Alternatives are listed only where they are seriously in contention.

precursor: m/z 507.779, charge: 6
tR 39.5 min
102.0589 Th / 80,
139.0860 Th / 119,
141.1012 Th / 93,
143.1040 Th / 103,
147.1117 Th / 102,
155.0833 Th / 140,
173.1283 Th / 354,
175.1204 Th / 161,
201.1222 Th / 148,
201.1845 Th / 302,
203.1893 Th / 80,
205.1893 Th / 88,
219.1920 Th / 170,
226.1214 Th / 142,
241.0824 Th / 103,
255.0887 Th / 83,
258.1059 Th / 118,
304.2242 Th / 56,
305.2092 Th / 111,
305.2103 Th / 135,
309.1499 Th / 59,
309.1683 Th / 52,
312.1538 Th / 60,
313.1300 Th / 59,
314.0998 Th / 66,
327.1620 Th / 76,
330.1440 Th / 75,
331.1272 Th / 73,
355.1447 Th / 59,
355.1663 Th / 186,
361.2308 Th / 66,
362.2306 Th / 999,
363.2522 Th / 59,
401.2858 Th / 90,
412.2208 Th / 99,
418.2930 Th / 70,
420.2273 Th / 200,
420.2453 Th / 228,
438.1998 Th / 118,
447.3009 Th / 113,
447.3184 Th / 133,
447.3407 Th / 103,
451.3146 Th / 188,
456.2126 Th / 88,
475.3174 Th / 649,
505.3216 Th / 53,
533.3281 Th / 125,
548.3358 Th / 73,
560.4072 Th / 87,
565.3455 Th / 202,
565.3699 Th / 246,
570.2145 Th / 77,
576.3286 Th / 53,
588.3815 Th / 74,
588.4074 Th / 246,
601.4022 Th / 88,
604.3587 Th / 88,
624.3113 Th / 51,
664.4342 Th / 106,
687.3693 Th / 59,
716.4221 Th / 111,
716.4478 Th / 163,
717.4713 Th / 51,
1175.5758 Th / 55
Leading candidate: (itraq8)-GLLQSDQELFSTPGAETVSIVNK(itraq8) [high]
Calculated monoisotopic mass: 3040.6542 Da; Share of listed intensity explained: 37%; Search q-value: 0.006
Peak annotations: 258.1059 = int(GAE) | 305.2103 = intact tag | 331.1272 = int(QSD) | 362.2306 = b1 | 447.3184 = a2 | 451.3146 = y1 | 475.3174 = b2 | 548.3358 = y2-NH3 | 560.4072 = a3 | 565.3699 = y2 | 588.4074 = b3 | 664.4342 = y3 | 716.4478 = b4

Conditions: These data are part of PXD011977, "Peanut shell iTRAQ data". In terms of species, the sample is from Arachis hypogaea. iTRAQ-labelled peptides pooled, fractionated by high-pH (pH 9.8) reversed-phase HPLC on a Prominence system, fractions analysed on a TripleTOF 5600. Experimental condition: run type: fraction series; material: shell; extract: high-pH reversed-phase peptide fraction; itraq channels: mixed treatment conditions. Protein digestion was performed with trypsin. Mass spectrometer used: TripleTOF 5600.